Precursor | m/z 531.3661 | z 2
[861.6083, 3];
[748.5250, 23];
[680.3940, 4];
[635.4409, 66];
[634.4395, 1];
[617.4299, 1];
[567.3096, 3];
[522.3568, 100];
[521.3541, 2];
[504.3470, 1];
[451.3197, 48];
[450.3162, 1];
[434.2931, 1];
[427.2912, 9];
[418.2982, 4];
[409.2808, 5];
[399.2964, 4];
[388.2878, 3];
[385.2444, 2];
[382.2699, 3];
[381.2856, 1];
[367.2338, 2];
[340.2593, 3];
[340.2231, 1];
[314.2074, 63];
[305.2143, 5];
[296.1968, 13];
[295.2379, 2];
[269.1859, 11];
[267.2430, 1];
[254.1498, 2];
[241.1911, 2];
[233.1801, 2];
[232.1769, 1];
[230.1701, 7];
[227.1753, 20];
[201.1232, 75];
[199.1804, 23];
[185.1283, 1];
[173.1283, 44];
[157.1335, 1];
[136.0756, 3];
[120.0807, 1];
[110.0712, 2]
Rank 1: SLLLLAK(tmtpro)
Probability: 0.95
Other contenders: SILLLAK(tmtpro) 0.05
The I/L forms fit the peaks equally well.
Modified residues: a TMTpro tag on K7 | Mass error: -0.4 ppm | Intensity explained: 89% | Backbone bonds with an ion: 5 of 6 | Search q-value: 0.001 | Residues whose order the peaks leave open: S1-L2
Peaks accounted for, assuming the first: {"522.36": "y2", "201.12": "b2", "635.44": "y3", "314.21": "b3", "451.32": "y1", "173.13": "a2", "748.53": "y4", "199.18": "int(LL-CO)", "227.18": "int(LL)", "296.20": "b3-H2O", "427.29": "b4", "409.28": "b4-H2O", "305.21": "intact tag", "399.30": "a4", "861.61": "y5", "340.26": "int(LLL)", "157.13": "int(LA-CO)", "185.13": "int(LA)", "617.43": "y3-H2O", "504.35": "y2-H2O", "434.29": "y1-NH3"}

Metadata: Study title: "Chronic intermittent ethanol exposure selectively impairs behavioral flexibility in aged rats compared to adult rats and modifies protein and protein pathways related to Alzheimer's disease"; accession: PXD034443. The specimen is from Rattus norvegicus. Conditions of this sample: material: hippocampus; time: young adult (8 weeks old at start); tmt mix: ethanol gavage and water gavage rats; fraction: 15. The proteins had been digested by trypsin. Source instrument: Q Exactive HF.